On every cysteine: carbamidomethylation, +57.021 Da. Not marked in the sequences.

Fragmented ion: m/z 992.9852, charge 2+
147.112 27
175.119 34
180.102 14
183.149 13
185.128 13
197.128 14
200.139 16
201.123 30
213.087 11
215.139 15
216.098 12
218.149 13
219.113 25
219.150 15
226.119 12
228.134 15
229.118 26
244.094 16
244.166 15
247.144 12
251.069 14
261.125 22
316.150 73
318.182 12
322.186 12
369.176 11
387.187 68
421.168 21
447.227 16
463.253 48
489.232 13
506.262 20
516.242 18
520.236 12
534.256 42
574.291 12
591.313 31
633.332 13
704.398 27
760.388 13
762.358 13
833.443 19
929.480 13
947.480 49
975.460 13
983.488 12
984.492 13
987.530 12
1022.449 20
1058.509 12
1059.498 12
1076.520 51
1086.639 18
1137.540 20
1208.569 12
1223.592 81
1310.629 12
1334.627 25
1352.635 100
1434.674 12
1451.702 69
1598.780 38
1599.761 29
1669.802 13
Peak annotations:
147.112,y1
185.128,int. IA
200.139,y2-H2O
201.123,y2-NH3
216.098,int. QS
218.149,y2
219.113,int. AF
219.150,int. FV-CO
229.118,int. DI
244.094,int. EN
247.144,int. FV
316.150,b3
318.182,int. AFV
369.176,b4-H2O
387.187,b4
447.227,int. DIAF
463.253,y5
506.262,a5
516.242,b5-H2O
534.256,b5
574.291,y6-NH3
591.313,y6
633.332,b6
704.398,y7
762.358,b7
833.443,y8
929.480,y9-H2O
947.480,y9
1058.509,y10-H2O
1059.498,y10-NH3
1076.520,y10
1223.592,y11
1334.627,y12-H2O
1352.635,y12
1434.674,y13-NH3
1451.702,y13
1598.780,y14
1669.802,y15
Sequence: SDIAFVEFENELQSGTAK (confidence 0.90)
Modifications: none
Theoretical neutral mass: 1983.9426 Da
Precursor mass error: +6.7 ppm
Bonds covered: 13 of 17
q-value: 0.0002
Protein match: RRM domain-containing protein (pdam_00007958, A0A3M6UEZ3)
Residues whose order the peaks leave open: S1-I3, S14-T16

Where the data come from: The sample was sourced from Pocillopora acuta. Protein digestion was performed with trypsin. The fragmentation method was HCD, and the measurements were made on Q Exactive HF.